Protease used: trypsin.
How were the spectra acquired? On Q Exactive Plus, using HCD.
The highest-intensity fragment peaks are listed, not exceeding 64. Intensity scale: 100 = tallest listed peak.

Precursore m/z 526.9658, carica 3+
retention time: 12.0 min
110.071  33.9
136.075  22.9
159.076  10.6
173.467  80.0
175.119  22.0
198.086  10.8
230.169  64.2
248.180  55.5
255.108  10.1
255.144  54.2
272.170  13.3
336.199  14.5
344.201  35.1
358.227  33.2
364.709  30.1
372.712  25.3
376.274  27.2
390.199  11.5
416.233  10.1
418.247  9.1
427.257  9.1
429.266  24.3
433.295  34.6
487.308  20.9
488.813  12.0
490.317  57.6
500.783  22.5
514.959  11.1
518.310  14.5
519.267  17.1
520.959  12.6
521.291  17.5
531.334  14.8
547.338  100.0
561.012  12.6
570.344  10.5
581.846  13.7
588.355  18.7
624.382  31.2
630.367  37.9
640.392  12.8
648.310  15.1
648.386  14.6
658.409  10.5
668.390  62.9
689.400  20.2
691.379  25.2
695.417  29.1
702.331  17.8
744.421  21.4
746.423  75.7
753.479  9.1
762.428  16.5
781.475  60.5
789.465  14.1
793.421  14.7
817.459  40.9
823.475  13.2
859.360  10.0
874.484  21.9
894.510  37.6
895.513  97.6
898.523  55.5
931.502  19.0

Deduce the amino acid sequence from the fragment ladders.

Precursor at m/z 526.9658 and 3+, hence neutral mass 1577.876 Da.

y ladder as read from the C-terminus, with water plus a proton (19.018) as the base:
y1 376.274: +357.256 = K(+229.16)
y2 433.295: +57.021 = G
y3 490.317: +57.022 = G
y4 547.338: +57.021 = G
y5 648.386: +101.048 = T
y(n) 762.428: +114.042 = perhaps N, or G + G
From the final y ion to the full peptide (MH+): 816.45 = a gap (residues unknown)

b ions: N-terminus first, starting mass one proton (1.007):
b2 418.247: +417.240 = a gap that fits G + M, or S + T, after taking off the terminal +229.16 (order open)
b3 531.334: +113.087 = L/I
b4 588.355: +57.021 = G
b5 689.400: +101.045 = T
b6 746.423: +57.023 = G
b7 817.459: +71.036 = A
b8 874.484: +57.025 = G
b9 931.502: +57.018 = G

Reading, N- to C-terminus: [417.240 Da]LGTGAGGTGGGK(+229.16) (unresolved stretches are given as masses). Mass does not tell L from I, so L stands for either.

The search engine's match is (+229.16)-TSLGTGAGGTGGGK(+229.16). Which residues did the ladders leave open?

417.240 = (+229.16)-TS (calculated 417.243)
Peptide mass: 1577.878 Da (calculated).

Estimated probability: 0.99
Fragment assignments: y4 at 547.338, b6 at 746.423, tag ion at 230.169, y3 at 490.317, b7 at 817.459, y6-H2O++ at 344.201, y2 at 433.295, y1 at 376.274, y7-H2O++ at 372.712, b8 at 874.484, y7-H2O at 744.421, b5 at 689.400, b9 at 931.502, b4 at 588.355, precursor-NH3+++ at 521.291, y7 at 762.428, b3 at 531.334, y5 at 648.386, a7 at 789.465, precursor-H2O+++ at 520.959, b4-H2O at 570.344, b2 at 418.247
Likely co-fragmented peptide: (+229.16)-QAPAALPR/2 at m/z 526.82, with y1 at 175.119, y2 at 272.170, b2 at 429.266, y6 at 624.382, b5 at 668.390, y7 at 695.417, b6 at 781.475